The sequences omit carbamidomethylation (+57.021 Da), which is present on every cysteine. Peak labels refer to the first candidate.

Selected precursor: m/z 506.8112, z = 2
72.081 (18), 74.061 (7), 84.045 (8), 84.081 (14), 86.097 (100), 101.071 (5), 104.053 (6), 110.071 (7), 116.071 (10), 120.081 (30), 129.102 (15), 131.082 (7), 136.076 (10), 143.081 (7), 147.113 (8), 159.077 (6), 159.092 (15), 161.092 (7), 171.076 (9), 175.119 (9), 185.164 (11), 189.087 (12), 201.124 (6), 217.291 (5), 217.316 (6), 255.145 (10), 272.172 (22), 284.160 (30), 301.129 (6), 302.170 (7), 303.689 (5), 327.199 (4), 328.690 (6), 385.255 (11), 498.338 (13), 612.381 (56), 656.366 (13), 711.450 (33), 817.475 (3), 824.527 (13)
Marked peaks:
mz,ion
175.119,y1+
272.172,y2+
385.255,y3+
498.338,y4+
612.381,y5+
711.450,y6+
824.527,y7+
189.087,b2+
302.170,b3+
255.145,y2-NH3+
171.076,b2-H2O+
284.160,b3-H2O+
161.092,a2+
72.081,imm V
74.061,imm T
86.097,imm L/I
Best candidate: STLVNLIPR, probability 99%
Mods: none | Elemental formula: C45H81N13O13 | Monoisotopic mass: 1011.6077 Da | Error: +0.2 ppm | Cleavages seen: 7 of 8 | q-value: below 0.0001 | Protein's organism: Streptococcus mutans | Observed mass: 1011.608 Da

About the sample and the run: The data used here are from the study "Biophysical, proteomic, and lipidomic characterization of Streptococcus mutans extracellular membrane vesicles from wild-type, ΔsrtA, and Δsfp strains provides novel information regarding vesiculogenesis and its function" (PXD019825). The sample material stems from Streptococcus mutans serotype C. Conditions of this sample: material: cytoplasmic membrane; medium: Terleckyj defined medium; genotype: wild type. The proteins were cleaved with trypsin. Instrument | Q Exactive HF.